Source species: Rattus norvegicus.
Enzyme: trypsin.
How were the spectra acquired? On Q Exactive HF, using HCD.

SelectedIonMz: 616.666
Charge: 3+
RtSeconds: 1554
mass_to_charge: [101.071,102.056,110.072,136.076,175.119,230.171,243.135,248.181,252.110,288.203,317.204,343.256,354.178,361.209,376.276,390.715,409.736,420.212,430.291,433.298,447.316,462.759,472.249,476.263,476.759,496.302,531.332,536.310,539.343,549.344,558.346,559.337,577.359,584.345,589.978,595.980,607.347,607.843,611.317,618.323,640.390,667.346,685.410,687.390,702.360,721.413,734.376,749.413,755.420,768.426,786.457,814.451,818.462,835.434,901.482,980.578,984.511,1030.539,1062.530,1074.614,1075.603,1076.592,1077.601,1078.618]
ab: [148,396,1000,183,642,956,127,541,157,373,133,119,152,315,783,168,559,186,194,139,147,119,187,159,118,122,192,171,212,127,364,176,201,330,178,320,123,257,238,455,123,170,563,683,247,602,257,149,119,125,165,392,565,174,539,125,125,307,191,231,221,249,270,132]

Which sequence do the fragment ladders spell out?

From precursor m/z 616.666 and charge 3+, the neutral mass comes to 1846.976 Da.

y series, C-terminal residue first, counted from water plus a proton (19.018):
y1 175.119: +156.101 = R
y2 288.203: +113.084 = L/I
y4 496.302: +208.099 = a gap consistent with A + H
y6 721.413: +225.111 = a gap consistent with P + Q
y7 818.462: +97.049 = P
y9 1062.530: +244.068 = a gap consistent with D + E
Remaining mass between the last y ion and MH+: 785.45 = a gap of unknown composition

b ions, from the N-terminus, starting at a proton (1.007):
b1 317.204: +316.197 = S with the terminal +229.16
b2 430.291: +113.087 = L/I
b3 558.346: +128.055 = Q
b4 687.390: +129.044 = E
b5 786.457: +99.067 = V
b6 901.482: +115.025 = D
b7 1030.539: +129.057 = E

What the steps support is [TMT6plex]-SLQEVDEP[225.111 Da][208.099 Da]LR; they leave the rest open. Each L may be isoleucine.

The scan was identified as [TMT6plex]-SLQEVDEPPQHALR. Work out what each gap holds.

The gap of 225.111 is PQ, calculated 225.111.
The gap of 208.099 is HA, calculated 208.096.
The whole peptide comes to 1846.974 Da, against 1846.976 measured.

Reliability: 99%
Explained peaks:
| m/z | ion |
|---|---|
| 101.071 | Q immonium |
| 102.056 | E immonium |
| 110.072 | H immonium |
| 175.119 | y1 |
| 230.171 | whole tag |
| 288.203 | y2 |
| 317.204 | b1 |
| 361.209 | y6++ |
| 409.736 | y7++ |
| 430.291 | b2 |
| 496.302 | y4 |
| 558.346 | b3 |
| 687.390 | b4 |
| 721.413 | y6 |
| 786.457 | b5 |
| 818.462 | y7 |
| 901.482 | b6 |
| 1030.539 | b7 |
| 1062.530 | y9 |